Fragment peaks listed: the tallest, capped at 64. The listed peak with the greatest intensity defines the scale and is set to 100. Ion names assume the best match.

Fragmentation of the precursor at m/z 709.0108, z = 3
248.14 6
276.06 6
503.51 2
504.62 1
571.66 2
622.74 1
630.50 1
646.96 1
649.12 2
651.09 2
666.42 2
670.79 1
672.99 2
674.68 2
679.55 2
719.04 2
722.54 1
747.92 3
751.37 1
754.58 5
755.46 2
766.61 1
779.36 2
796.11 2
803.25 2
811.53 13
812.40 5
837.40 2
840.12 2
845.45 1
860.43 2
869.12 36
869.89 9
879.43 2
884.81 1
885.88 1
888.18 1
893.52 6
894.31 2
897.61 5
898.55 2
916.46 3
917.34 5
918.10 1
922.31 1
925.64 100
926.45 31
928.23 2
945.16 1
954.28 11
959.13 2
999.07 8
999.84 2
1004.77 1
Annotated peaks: {"754.58": "y13 2+", "811.53": "y14 2+ +N", "869.12": "y15 2+ +D", "925.64": "y16 2+ +L", "999.07": "y17 2+ +F", "276.06": "b2 +[+57.0215]-AF", "916.46": "y16-H2O 2+", "248.14": "a2"}
Call: [+57.0215]-AFLDNAAEDLEKTM[+15.9949]ENLK
How sure: likely, 80%
Alternatives: none in contention

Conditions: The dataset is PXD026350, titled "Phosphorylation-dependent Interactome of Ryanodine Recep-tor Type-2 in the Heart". The sample was prepared from Mus musculus. Sample conditions: material: heart ventricle lysate. The protein sample was treated with trypsin for digestion. Precursors were fragmented using CID; instrument: LTQ Orbitrap Discovery. Low-resolution MS/MS; allow 0.5 m/z on fragment masses.